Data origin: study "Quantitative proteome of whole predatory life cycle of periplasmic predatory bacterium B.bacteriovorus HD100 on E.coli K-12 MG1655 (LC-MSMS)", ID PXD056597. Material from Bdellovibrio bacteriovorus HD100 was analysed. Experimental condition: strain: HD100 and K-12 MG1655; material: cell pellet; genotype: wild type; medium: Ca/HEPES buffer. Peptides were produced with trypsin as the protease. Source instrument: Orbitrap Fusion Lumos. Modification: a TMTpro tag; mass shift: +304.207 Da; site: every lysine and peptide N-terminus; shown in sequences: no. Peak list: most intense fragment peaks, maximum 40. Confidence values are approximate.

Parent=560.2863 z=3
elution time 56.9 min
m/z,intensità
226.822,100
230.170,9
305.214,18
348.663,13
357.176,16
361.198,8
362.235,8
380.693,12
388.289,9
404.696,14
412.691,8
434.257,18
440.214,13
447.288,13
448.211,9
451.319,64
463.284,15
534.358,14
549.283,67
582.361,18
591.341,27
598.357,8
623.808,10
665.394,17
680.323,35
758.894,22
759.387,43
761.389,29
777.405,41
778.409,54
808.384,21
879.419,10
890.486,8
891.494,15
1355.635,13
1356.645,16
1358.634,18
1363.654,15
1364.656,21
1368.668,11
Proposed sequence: EDMQAAM[Oxidation]MK (prob. 80%) / EDMQAAMM[Oxidation]K (prob. 20%)
The site of the modification is ambiguous.
Protein: Peptidyl-prolyl cis-trans isomerase (fkpA, Q6MK44); Residues: 74-82; Taxon: Bdellovibrio bacteriovorus; Measured neutral mass: 1677.837 Da
Assignments for the first candidate: 305.214 whole tag, 434.257 b1, 451.319 y1, 549.283 b2, 582.361 y2, 665.394 y3-CH4SO, 680.323 b3, 808.384 b4, 879.419 b5